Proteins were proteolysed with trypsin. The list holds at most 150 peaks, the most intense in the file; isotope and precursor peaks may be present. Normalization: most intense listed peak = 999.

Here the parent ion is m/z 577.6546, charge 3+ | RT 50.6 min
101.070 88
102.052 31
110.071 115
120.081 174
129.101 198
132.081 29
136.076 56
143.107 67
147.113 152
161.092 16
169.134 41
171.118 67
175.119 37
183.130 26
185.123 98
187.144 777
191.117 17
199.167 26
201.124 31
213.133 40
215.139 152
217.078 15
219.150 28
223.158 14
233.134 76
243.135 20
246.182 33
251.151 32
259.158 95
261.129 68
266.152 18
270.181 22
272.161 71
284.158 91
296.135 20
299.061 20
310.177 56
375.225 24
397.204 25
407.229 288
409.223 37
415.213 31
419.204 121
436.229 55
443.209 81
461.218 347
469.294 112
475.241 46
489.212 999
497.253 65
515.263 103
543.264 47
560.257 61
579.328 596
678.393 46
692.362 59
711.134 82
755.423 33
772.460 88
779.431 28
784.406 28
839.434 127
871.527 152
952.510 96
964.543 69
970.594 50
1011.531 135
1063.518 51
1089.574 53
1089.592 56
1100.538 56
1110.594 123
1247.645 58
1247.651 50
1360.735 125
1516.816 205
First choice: TLGVLGTHLFGEVPYK
How sure: confident, 99%
Modified residues: none; Theoretical neutral mass: 1729.9403 Da; Measured neutral mass: 1729.942 Da; Termini: one end was not made by the enzyme
Fragment matches: 110.071 (H immonium), 120.081 (F immonium), 129.101 (y1-H2O), 136.076 (Y immonium), 147.113 (y1), 187.144 (a2), 215.139 (b2), 270.181 (internal LGV), 272.161 (b3), 296.135 (internal GTH), 310.177 (y2), 407.229 (y3), 409.223 (internal LGTH), 692.362 (y6), 839.434 (y7), 952.510 (y8), 1089.574 (y9), 1247.645 (y11), 1360.735 (y12), 1516.816 (y14)